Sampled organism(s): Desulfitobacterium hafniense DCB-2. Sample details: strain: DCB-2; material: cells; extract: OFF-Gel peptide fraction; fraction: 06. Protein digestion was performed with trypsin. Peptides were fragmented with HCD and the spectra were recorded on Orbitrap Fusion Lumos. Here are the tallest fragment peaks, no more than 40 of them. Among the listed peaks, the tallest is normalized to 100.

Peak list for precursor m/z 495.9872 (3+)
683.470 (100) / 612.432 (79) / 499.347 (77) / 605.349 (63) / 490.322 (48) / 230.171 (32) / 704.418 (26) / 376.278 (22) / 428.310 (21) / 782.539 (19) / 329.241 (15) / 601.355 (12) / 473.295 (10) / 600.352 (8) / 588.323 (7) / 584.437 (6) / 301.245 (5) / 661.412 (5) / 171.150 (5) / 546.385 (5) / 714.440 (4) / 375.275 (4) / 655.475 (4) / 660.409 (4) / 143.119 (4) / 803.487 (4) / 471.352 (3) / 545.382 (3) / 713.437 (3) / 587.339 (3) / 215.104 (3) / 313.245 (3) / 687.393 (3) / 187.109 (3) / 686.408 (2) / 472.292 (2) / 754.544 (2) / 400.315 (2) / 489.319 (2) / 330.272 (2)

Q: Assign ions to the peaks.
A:
376.28 y1+ +K(+229.16)
490.32 y2+ +N
605.35 y3+ +D
704.42 y4+ +V
803.49 y5+ +V
329.24 b1+ +(+229.16)-V
428.31 b2+ +V
499.35 b3+ +A
612.43 b4+ +I
683.47 b5+ +A
782.54 b6+ +V
473.30 y2-NH3+
587.34 y3-H2O+
588.32 y3-NH3+
686.41 y4-H2O+
687.39 y4-NH3+
301.25 a1+
400.32 a2+
471.35 a3+
584.44 a4+
655.48 a5+
754.54 a6+
187.11 int(VD-CO)
215.10 int(VD)
230.17 whole tag

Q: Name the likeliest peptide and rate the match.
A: {"(+229.16)-VVAIAVVDNK(+229.16)": 0.99}
Further peaks fit a co-eluting peptide: (+229.16)-ATAQLLDGIK(+229.16) [z=3] - y3+ 546.39, b4+ 601.36, y4+ 661.41, b5+ 714.44